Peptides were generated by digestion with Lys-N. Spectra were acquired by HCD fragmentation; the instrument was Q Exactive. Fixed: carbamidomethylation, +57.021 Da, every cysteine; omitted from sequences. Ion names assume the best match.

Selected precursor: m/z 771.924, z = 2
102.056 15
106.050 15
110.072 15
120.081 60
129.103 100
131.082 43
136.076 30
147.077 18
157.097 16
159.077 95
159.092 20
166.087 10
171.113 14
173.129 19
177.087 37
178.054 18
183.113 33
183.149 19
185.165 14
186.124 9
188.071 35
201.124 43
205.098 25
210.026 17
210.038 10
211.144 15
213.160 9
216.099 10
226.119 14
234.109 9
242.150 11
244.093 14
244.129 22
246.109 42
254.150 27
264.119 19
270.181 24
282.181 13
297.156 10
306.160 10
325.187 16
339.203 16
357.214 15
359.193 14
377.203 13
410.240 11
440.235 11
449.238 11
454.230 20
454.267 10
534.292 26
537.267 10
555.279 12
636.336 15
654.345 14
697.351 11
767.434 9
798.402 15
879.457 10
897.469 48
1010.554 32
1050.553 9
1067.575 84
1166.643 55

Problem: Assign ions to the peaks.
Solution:
m/z 106.050: y1 +S
m/z 177.087: y2 +A
m/z 264.119: y3 +S
m/z 377.203: y4 +L
m/z 244.129: b2 +KD
m/z 454.267: b4 +PL
m/z 697.351: b6 +NE
m/z 798.402: b7 +T
m/z 897.469: b8 +V
m/z 449.238: b8 2+
m/z 1010.554: b9 +I
m/z 1067.575: b10 +G
m/z 534.292: b10 2+
m/z 1166.643: b11 +V
m/z 159.077: y2-H2O
m/z 246.109: y3-H2O
m/z 359.193: y4-H2O
m/z 226.119: b2-H2O
m/z 879.457: b8-H2O
m/z 440.235: b8-H2O 2+
m/z 1050.553: b10-NH3
m/z 129.103: int(GV-CO)
m/z 157.097: int(GV)
m/z 171.113: int(IG)
m/z 173.129: int(TV-CO)
m/z 183.113: int(TV-H2O)
m/z 183.149: int(PL-CO)
m/z 185.165: int(VI-CO)
m/z 201.124: int(TV)
m/z 211.144: int(PL)
m/z 213.160: int(VI)
m/z 216.099: int(NE-CO)
m/z 244.093: int(NE)
m/z 270.181: int(VIG)
m/z 325.187: int(PLN)
m/z 357.214: int(GVLS)
m/z 454.230: int(PLNE)
m/z 555.279: int(PLNET)
m/z 654.345: int(PLNETV)
m/z 102.056: immonium E

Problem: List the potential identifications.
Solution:
* KDPLNETVIGVLSAS: 0.98